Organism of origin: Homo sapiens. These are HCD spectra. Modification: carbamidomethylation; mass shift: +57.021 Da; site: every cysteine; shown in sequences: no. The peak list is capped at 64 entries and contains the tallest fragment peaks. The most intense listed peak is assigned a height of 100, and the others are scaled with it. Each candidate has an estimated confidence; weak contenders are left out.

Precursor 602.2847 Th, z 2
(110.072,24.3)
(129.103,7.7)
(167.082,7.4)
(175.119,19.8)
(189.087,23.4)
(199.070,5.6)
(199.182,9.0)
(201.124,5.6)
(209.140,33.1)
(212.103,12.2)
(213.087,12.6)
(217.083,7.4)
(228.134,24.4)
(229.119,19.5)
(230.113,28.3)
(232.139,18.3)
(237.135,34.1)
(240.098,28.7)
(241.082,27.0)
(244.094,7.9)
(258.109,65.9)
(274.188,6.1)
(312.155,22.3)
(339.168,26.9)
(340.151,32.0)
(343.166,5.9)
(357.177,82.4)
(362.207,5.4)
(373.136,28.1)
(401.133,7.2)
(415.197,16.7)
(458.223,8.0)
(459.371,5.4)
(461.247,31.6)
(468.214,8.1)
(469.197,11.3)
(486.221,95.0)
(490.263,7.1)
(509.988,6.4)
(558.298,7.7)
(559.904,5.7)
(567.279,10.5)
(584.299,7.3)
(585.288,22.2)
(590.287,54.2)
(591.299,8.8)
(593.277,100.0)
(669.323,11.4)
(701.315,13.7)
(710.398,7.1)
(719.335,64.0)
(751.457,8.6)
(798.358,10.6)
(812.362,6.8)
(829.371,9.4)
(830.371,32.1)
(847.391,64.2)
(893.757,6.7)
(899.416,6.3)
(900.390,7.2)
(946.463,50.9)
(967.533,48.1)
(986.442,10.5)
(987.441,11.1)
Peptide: QEVQEETQGR
Estimated probability: 99%
Other candidates: none
Modified residues: none
Theoretical neutral mass: 1202.5527 Da
Precursor error: +1.7 ppm
Explained intensity: 65%
Bond coverage: 7 of 9
Stretches of unproven order: Q1-E2, T7-Q8
Annotation: 175.12 -> y1; 201.12 -> int EV-CO; 228.13 -> int VQ; 229.12 -> int EV; 230.11 -> a2; 232.14 -> y2; 240.10 -> b2-H2O; 241.08 -> b2-NH3; 258.11 -> b2; 339.17 -> b3-H2O; 340.15 -> b3-NH3; 357.18 -> b3; 415.20 -> y7-H2O 2+; 461.25 -> y4; 468.21 -> b4-NH3; 486.22 -> int EVQE; 590.29 -> y5; 593.28 -> prec-H2O 2+; 701.32 -> y6-H2O; 719.34 -> y6; 829.37 -> y7-H2O; 830.37 -> y7-NH3; 847.39 -> y7; 946.46 -> y8